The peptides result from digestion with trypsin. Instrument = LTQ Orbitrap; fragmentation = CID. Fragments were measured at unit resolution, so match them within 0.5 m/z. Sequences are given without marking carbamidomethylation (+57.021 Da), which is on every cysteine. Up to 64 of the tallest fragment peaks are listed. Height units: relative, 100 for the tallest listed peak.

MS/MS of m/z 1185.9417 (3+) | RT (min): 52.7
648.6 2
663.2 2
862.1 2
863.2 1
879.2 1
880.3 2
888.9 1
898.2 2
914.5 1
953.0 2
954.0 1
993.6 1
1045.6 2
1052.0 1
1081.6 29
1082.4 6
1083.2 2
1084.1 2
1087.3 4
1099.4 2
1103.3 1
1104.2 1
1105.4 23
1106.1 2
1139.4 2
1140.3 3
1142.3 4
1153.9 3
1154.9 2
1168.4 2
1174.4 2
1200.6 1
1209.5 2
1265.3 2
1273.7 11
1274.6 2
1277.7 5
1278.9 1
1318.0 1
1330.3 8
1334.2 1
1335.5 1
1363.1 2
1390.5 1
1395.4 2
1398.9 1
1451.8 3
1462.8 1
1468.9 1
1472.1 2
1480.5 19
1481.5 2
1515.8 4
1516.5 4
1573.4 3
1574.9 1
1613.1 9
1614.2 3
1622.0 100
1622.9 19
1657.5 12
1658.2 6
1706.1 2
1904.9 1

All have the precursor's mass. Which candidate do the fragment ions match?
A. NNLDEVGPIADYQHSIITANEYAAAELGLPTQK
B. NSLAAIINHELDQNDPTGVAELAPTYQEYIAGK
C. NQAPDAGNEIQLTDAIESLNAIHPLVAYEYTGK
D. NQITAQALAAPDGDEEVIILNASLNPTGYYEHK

C, which is NQAPDAGNEIQLTDAIESLNAIHPLVAYEYTGK.

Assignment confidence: probable
Explained peaks: y30 3+ (1081.6), y31 3+ (1105.4), y23 2+ (1273.7), y11 (1277.7), y11 13C (1278.9), y24 2+ (1330.3), b26 2+ (1363.1), y26 2+ (1451.8), y27 2+ or b28 2+ (1480.5), y28 2+ (1515.8), y29 2+ (1573.4), y30-H2O 2+ or y30-NH3 2+ (1613.1), y30 2+ (1622.0), y31 2+ (1657.5)